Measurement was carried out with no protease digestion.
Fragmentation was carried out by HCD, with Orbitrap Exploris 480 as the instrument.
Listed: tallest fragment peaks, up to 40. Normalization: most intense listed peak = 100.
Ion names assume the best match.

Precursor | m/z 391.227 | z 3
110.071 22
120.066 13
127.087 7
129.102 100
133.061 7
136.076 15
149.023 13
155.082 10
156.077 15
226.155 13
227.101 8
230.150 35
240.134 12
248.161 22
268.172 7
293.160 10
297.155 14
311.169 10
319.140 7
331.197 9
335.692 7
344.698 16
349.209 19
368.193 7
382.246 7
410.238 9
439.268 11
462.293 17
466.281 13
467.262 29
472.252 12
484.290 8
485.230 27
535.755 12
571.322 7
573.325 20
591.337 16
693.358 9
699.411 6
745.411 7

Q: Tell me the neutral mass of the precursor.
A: The expression (m/z − 1.00728) × 3 evaluates to 1170.659 Da.

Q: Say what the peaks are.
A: y1 +T (120.07), y2 +K (248.16), y3 +T (349.21), y4 +I (462.29), y5 +E (591.34), y6^2 +P (344.70), y7 +G (745.41), b5 (484.29), y2-H2O (230.15), y3-H2O (331.20), y5-H2O (573.33), y6-H2O^2 (335.69), b2-NH3 (240.13), b3-NH3 (311.17), b4-NH3 (410.24), b5-H2O (466.28), b5-NH3 (467.26), b7-NH3 (693.36), internal GP-CO (127.09), internal GP (155.08), internal PE (227.10)

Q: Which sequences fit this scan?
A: QKAVGPEITKT
Confidence in the match: high, 99%
Other possibilities: n/a

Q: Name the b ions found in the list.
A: b5.